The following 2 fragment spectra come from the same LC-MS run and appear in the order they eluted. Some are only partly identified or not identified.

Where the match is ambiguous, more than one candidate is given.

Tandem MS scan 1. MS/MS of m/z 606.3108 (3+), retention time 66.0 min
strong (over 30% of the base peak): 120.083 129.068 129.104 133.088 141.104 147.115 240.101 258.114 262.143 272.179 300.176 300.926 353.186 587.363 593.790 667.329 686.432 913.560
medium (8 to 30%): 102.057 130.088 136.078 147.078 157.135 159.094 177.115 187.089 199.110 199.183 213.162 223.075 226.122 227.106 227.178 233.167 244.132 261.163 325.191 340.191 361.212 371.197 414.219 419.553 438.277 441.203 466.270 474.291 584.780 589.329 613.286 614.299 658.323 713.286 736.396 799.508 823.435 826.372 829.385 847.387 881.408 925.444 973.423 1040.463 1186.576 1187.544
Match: unknown
Neutral mass: 1815.911 Da

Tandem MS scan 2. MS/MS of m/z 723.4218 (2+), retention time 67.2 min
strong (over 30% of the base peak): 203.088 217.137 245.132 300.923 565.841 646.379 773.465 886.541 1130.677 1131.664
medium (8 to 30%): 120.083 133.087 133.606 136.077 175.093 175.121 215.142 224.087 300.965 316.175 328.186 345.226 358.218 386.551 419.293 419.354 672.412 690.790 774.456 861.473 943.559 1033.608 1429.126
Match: MAIPFITVADIVR
Probability correct: 0.98
Modifications: none
Formula: C67H112N16O17S
Error: +12.3 ppm
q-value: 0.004
Organism: Brochothrix thermosphacta
Neutral mass: 1444.829 Da
Fragment matches:
  120.083 immonium F
  175.093 a2
  175.121 y1
  203.088 b2
  215.142 int IT
  217.137 int PF-28
  245.132 int PF
  316.175 b3
  358.218 int IPF
  565.841 y10(2+)
  672.412 y6
  773.465 y7
  886.541 y8
  1033.608 y9
  1130.677 y10

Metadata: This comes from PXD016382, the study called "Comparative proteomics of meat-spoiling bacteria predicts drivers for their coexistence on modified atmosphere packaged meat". Sample conditions: material: bacterial cells; medium: meat simulation medium; time: exponential growth phase. Digest: trypsin. MS2 spectra: HCD, acquired on Q Exactive HF-X.